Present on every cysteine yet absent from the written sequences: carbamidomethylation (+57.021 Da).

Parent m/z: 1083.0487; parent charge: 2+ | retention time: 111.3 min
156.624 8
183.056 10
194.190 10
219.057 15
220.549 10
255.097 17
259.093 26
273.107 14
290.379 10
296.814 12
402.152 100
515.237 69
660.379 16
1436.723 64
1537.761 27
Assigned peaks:
b2-H2O 255.097
internal EE 259.093
b2 273.107
b3 402.152
b4 515.237
y6 660.379
y13 1436.723
y14 1537.761
First choice: [Acetyl]-TEELITPVYCTGVSAQVQK
P(correct): 90%
Elemental formula: C94H153N23O33S
Share of listed intensity explained: 82%
Backbone bonds with an ion: 6 of 18
From protein: Calpain-1 catalytic subunit (Capn1, O35350)
Location: 2-20
Observed mass: 2164.083 Da
Residues whose order the peaks leave open: T1-E2, P7-V13, S14-K19

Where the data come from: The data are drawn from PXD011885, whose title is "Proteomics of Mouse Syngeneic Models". Sample source (organism): Mus musculus. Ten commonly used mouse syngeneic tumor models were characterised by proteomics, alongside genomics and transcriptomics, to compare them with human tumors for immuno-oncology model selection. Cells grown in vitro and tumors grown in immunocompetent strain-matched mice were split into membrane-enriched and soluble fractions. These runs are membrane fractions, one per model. Enzyme: trypsin. The spectra come from Q Exactive, and fragmentation was by HCD.